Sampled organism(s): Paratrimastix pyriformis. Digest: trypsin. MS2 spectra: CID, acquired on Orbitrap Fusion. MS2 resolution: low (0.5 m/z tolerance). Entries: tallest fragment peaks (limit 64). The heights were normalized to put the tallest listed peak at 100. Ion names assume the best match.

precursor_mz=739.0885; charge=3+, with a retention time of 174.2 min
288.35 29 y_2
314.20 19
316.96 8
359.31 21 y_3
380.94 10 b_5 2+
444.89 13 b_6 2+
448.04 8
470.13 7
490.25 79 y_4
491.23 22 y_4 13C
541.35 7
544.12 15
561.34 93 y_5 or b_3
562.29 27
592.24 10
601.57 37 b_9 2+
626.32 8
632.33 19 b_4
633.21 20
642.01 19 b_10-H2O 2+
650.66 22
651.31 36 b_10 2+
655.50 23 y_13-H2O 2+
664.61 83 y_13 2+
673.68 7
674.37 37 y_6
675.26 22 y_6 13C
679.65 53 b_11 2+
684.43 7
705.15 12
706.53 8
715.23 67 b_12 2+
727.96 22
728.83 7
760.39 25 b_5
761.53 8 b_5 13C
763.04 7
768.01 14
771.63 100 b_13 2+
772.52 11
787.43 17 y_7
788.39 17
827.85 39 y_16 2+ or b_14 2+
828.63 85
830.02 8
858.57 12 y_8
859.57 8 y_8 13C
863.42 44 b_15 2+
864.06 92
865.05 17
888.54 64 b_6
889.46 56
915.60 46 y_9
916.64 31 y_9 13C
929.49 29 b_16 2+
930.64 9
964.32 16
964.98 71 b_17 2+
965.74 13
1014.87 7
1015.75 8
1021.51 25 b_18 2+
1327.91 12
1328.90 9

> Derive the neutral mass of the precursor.
By the relation M = (m/z − 1.00728) × 3, M is 2214.244 Da.

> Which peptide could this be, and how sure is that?
* [+229.1629]-AFLAQQPTDVGALLAMALR, 99%